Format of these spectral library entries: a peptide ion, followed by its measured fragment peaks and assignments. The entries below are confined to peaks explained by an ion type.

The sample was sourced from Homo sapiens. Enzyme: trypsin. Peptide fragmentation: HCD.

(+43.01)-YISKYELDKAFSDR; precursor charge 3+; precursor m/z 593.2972
#1 136.076 | 10000 imm Y
#2 158.093 | 583 y1-NH3
#3 173.129 | 184 internal-IS-CO
#4 175.119 | 4460 y1
#5 179.082 | 8169 a1
#6 198.124 | 710 internal-SK-H2O
#7 201.123 | 350 internal-IS
#8 207.077 | 4468 b1
#9 216.134 | 3088 internal-SK
#10 244.129 | 487 internal-DK
#11 265.119 | 664 internal-YE-CO
#12 273.120 | 396 y2-NH3
#13 290.146 | 166 y2
#14 292.166 | 297 a2
#15 293.114 | 1113 internal-YE
#16 320.160 | 902 b2
#17 329.218 | 169 internal-ISK
#18 353.681 | 132 y6-NH3²⁺
#19 360.153 | 409 y3-NH3
#20 362.192 | 712 y6²⁺
#21 377.178 | 1429 y3
#22 379.197 | 815 a3
#23 406.199 | 171 internal-YEL
#24 407.195 | 160 b3
#25 476.252 | 359 y8²⁺
#26 508.241 | 583 internal-SKYE
#27 524.247 | 4182 y4
#28 524.607 | 161 y13³⁺
#29 531.767 | 308 y9-H2O²⁺
#30 534.293 | 178 internal-KYEL
#31 540.775 | 137 y9²⁺
#32 595.283 | 5249 y5
#33 622.302 | 1508 y10²⁺
#34 686.347 | 891 y11²⁺
#35 720.860 | 304 y12-H2O²⁺
#36 721.361 | 462 y12-NH3²⁺
#37 723.379 | 2754 y6
#38 729.866 | 2467 y12²⁺
#39 786.406 | 443 y13²⁺
#40 786.906 | 710 y13²⁺ isotope
#41 821.388 | 122 y7-NH3
#42 838.404 | 2115 y7
#43 933.476 | 128 y8-H2O
#44 951.490 | 1753 y8
#45 1062.527 | 152 y9-H2O
#46 1080.533 | 1766 y9
#47 1226.580 | 138 y10-NH3
#48 1243.599 | 2180 y10
Chance of being right: 99%

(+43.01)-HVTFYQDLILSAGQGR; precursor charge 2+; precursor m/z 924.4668
#1 181.072 | 7344 b1
#2 244.092 | 1667 internal-QD
#3 252.145 | 862 a2
#4 280.140 | 6582 b2
#5 363.176 | 2524 b3-H2O
#6 381.187 | 2852 b3
#7 417.219 | 1766 y4
#8 488.257 | 1771 y5
#9 510.244 | 3804 b4-H2O
#10 528.252 | 1672 b4
#11 575.289 | 5186 y6
#12 688.372 | 5415 y7
#13 691.318 | 1111 b5
#14 801.457 | 3032 y8
#15 914.541 | 3486 y9
#16 915.959 | 2634 precursor-NH3²⁺
#17 934.397 | 932 b7
#18 1029.567 | 4546 y10
#19 1047.495 | 1907 b8
#20 1140.606 | 926 y11-NH3
#21 1143.537 | 648 b9-NH3
#22 1157.624 | 5781 y11
#23 1160.573 | 841 b9
#24 1302.672 | 687 y12-H2O
#25 1303.675 | 1030 y12-H2O isotope
#26 1320.689 | 7378 y12
#27 1467.757 | 5107 y13
#28 1568.806 | 10000 y14
#29 1667.874 | 3484 y15
Chance of being right: 99%

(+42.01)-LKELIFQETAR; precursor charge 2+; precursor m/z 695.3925
#1 101.071 | 191 imm Q
#2 120.081 | 821 imm F
#3 128.107 | 687 a1
#4 175.119 | 885 y1
#5 215.140 | 361 internal-EL-CO
#6 243.135 | 164 internal-EL
#7 266.186 | 1935 b2-H2O
#8 267.168 | 674 b2-NH3
#9 284.197 | 1543 b2
#10 347.205 | 590 y3
#11 356.219 | 213 internal-ELI
#12 395.231 | 1111 b3-H2O
#13 413.240 | 2639 b3
#14 476.245 | 794 y4
#15 498.329 | 336 a4
#16 508.315 | 879 b4-H2O
#17 526.321 | 1283 b4
#18 545.285 | 1483 y9-NH3²⁺
#19 604.305 | 1571 y5
#20 617.843 | 1110 y10²⁺
#21 621.398 | 384 b5-H2O
#22 686.385 | 2935 precursor-H2O²⁺
#23 734.354 | 167 y6-NH3
#24 751.375 | 6680 y6
#25 864.458 | 4717 y7
#26 977.542 | 4546 y8
#27 1106.584 | 10000 y9
Chance of being right: 98%

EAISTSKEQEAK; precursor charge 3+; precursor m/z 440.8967
#1 129.104 | 1356 y1-H2O
#2 130.088 | 544 y1-NH3
#3 147.114 | 883 y1
#4 161.094 | 601 internal-ST-CO
#5 171.078 | 189 internal-ST-H2O
#6 173.094 | 663 a2
#7 183.078 | 714 b2-H2O
#8 189.089 | 298 internal-ST
#9 201.089 | 298 b2
#10 201.126 | 213 y2-NH3
#11 216.136 | 231 internal-SK
#12 218.152 | 1809 y2
#13 258.111 | 227 internal-EQ
#14 296.163 | 502 b3-H2O
#15 347.196 | 204 y3
#16 358.187 | 296 y6-NH3²⁺
#17 366.703 | 268 y6²⁺
#18 401.214 | 173 y7-H2O²⁺
#19 410.218 | 2449 y7²⁺
#20 451.737 | 529 y8-H2O²⁺
#21 458.224 | 193 y4-NH3
#22 460.742 | 3237 y8²⁺
#23 475.259 | 478 y4
#24 495.254 | 1530 y9-H2O²⁺
#25 504.259 | 10000 y9²⁺
#26 560.802 | 1361 y10²⁺
#27 586.290 | 267 y5-H2O
#28 604.299 | 1829 y5
#29 732.389 | 620 y6
#30 819.428 | 1763 y7
#31 1007.516 | 297 y9
Chance of being right: 99%

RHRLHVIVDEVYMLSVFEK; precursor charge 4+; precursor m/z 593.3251
#1 110.072 | 154 imm H
#2 120.081 | 2139 imm F
#3 129.103 | 468 y1-H2O
#4 130.087 | 256 y1-NH3
#5 136.076 | 4067 imm Y
#6 147.114 | 357 y1
#7 187.109 | 114 internal-SV
#8 201.124 | 373 internal-LS
#9 217.082 | 126 internal-DE-CO
#10 217.138 | 381 internal-ML-CO
#11 245.077 | 140 internal-DE
#12 245.132 | 124 internal-ML
#13 249.124 | 352 internal-FE-CO
#14 258.146 | 446 y2-H2O
#15 267.118 | 648 internal-YM-CO
#16 276.156 | 546 y2
#17 277.118 | 535 internal-FE
#18 295.113 | 442 internal-YM
#19 391.731 | 124 b6-NH3²⁺
#20 423.225 | 1456 y3
#21 456.789 | 377 b7²⁺
#22 506.324 | 418 b8²⁺
#23 522.297 | 691 y4
#24 555.324 | 390 b9-NH3²⁺
#25 558.302 | 112 y9²⁺
#26 563.836 | 5640 b9²⁺
#27 609.328 | 2676 y5
#28 619.838 | 497 b10-NH3²⁺
#29 628.357 | 10000 b10²⁺
#30 669.382 | 154 b11-NH3²⁺
#31 677.891 | 5864 b11²⁺
#32 722.411 | 3208 y6
#33 759.423 | 3535 b12²⁺
#34 824.943 | 1368 b13²⁺
#35 853.451 | 1854 y7
#36 915.994 | 266 b15-H2O²⁺
#37 1016.516 | 1481 y8
Chance of being right: 99%